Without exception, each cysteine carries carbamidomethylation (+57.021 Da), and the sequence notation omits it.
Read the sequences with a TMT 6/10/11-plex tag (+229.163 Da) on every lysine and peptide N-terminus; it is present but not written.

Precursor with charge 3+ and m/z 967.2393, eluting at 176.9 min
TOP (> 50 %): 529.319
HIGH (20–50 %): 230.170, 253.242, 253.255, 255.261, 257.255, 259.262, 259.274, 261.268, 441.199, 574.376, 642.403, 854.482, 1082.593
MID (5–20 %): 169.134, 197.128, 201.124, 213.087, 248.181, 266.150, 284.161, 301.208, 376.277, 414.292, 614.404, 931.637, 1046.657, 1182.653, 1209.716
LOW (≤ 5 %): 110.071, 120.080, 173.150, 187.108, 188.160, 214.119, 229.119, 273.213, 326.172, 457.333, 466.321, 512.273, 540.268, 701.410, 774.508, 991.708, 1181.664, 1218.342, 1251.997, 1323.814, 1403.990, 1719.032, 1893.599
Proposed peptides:
- ALDIPDIDVPVSIIYDKPTK [0.99]
Mods: only the fixed ones
Formula: C126[13C]12H226N25[15N]3O38
Source protein: Low-density lipoprotein receptor-related protein 4 (MGAL_10B001172, A0A8B6GDJ8)
Protein's organism: Mytilus galloprovincialis
Stretches of unproven order: P5-D6, I7-D8, P10-I14, P18-T19
Labelled peaks: int(VP-CO) at 169.134; int(VS) at 187.108; int(VP) at 197.128; int(SI) at 201.124; int(PD) at 213.087; int(LD) at 229.119; whole tag at 230.170; int(PVS-H2O) at 266.150; a1 at 273.213; int(PVS) at 284.161; b1 at 301.208; int(DIP) at 326.172; y1 at 376.277; b2 at 414.292; int(DIPD) at 441.199; y4++ at 466.321; b3 at 529.319; int(PDIDV) at 540.268; y3 at 574.376; a4 at 614.404; b4 at 642.403; b6 at 854.482; y4 at 931.637; y5 at 1046.657; b8 at 1082.593; b9 at 1181.664; y6 at 1209.716; y11 at 1719.032

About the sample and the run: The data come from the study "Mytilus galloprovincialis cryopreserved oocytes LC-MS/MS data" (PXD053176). The origin of the sample is Mytilus galloprovincialis. Digest: trypsin. Recorded on LTQ Orbitrap Elite.